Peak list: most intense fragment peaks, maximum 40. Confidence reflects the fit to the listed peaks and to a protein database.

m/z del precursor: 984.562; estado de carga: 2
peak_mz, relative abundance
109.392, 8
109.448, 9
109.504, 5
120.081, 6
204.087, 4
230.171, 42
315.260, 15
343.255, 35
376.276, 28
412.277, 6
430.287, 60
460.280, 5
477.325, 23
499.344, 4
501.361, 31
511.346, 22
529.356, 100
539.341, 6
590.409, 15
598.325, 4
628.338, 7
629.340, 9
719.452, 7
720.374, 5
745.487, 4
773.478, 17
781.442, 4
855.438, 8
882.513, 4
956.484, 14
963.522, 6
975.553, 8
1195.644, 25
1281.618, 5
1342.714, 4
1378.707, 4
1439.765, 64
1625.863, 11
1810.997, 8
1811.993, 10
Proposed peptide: [TMT6plex]-ISVPFPDTYEITK[TMT6plex], near certain
Formula: C87[13C]8H148N16[15N]2O26; Theoretical neutral mass: 1967.1021 Da; Share of listed intensity explained: 82%; Backbone bonds with an ion: 10 of 12; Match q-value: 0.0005; Protein: Signal peptidase complex subunit 3 (Spcs3, D3ZF12); Taxon: Rattus norvegicus; Precursor neutral mass: 1967.109 Da; Peptide ends: one end was not made by the enzyme
Interpreted peaks: y1 = 376.276, y2 = 477.325, y3 = 590.409, y4 = 719.452, y5 = 882.513, y8 = 1195.644, y8 2+ = 598.325, y9 = 1342.714, y10 = 1439.765, y12 = 1625.863, b1 = 343.255, b2 = 430.287, b3 = 529.356, b5 = 773.478, b10 = 1378.707, b2-H2O = 412.277, b3-H2O = 511.346, a1 = 315.260, a3 = 501.361, a5 = 745.487, p-H2O 2+ = 975.553, imm. F = 120.081, intact tag = 230.171

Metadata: Species: Rattus norvegicus. Sample conditions: material: adenohypophysis; multiplexed conditions: negative control and GnRH (gonadorelin) treated. Digestion enzyme: trypsin. Measured on Q Exactive HF (HCD).